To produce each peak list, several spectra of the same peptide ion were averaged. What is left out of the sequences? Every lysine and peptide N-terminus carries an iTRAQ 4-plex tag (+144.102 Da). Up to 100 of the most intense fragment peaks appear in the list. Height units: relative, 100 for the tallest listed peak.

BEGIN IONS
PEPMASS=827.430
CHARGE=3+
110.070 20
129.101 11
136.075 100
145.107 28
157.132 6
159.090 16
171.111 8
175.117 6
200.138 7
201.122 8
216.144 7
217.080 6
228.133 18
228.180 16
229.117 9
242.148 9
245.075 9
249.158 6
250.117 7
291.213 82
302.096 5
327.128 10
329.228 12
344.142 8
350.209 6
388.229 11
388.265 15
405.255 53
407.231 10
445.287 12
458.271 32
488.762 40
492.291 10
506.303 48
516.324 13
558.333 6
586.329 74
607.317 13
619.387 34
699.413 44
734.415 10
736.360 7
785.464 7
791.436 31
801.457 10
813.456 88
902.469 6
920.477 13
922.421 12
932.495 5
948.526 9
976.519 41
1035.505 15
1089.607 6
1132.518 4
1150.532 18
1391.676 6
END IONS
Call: ALEQLNYLGALDDEGDLTNK
Reliability: 0.99
Mods: only the fixed ones
Elemental formula: C102[13C]6H174N26[15N]2O38
Intensity explained: 78%
Order taken from the database: G9-L11
Ion assignments: imm. Y at 136.075, cleaved tag at 145.107, int. LG at 171.111, int. LN-CO at 200.138, int. LD-CO at 201.122, b1+ at 216.144, int. DE-CO at 217.080, int. LN at 228.133, int. LD at 229.117, int. QL at 242.148, int. DE at 245.075, y1+ at 291.213, int. DEG at 302.096, b2+ at 329.228, int. LDD at 344.142, y2-NH3+ at 388.229, y2+ at 405.255, b3+ at 458.271, y3+ at 506.303, a4+ at 558.333, b4+ at 586.329, y4+ at 619.387, b5+ at 699.413, y5+ at 734.415, a6+ at 785.464, y6+ at 791.436, b6+ at 813.456, y7-H2O+ at 902.469, y7+ at 920.477, a7+ at 948.526, b7+ at 976.519, y8+ at 1035.505, b8+ at 1089.607, y9-H2O+ at 1132.518, y9+ at 1150.532, y12+ at 1391.676

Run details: The sample was sourced from Plasmodium falciparum. Fragmentation was carried out by HCD.